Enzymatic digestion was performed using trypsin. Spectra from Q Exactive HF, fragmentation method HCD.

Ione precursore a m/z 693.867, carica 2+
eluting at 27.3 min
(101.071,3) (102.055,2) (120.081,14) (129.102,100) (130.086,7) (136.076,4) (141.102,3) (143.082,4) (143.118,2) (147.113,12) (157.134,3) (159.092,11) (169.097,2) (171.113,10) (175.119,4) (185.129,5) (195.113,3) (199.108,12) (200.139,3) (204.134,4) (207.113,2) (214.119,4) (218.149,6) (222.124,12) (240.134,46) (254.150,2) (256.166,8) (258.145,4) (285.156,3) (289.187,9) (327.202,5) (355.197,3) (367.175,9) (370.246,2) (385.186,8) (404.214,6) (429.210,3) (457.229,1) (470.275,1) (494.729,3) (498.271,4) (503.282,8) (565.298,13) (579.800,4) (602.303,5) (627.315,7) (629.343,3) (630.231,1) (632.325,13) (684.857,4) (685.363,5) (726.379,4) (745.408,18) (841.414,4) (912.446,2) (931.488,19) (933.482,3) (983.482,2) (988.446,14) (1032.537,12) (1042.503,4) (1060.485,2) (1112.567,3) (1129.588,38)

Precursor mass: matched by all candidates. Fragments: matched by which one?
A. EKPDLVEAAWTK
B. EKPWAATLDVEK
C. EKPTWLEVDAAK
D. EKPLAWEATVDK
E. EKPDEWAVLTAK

C
How many b and y ions match? 7 for A, 7 for B, 14 for C, 7 for D and 8 for E.

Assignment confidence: high, 99%
Annotation:
147.113  y1
218.149  y2
289.187  y3
404.214  y4
503.282  y5
632.325  y6
745.408  y7
931.488  y8
1032.537  y9
1129.588  y10
565.298  y10(2+)
629.343  y11(2+)
258.145  b2
355.197  b3
129.102  y1-H2O
130.086  y1-NH3
200.139  y2-H2O
1112.567  y10-NH3
240.134  b2-H2O
102.055  a1
327.202  a3
684.857  precursor-H2O(2+)
143.082  AA internal
171.113  PT-CO internal
199.108  PT internal
367.175  PTW-H2O internal
385.186  PTW internal
429.210  WLE internal
457.229  LEVD internal
498.271  PTWL internal
627.315  PTWLE internal
726.379  PTWLEV internal
159.092  imm. W
685.363  precursor-H2O(2+) iso1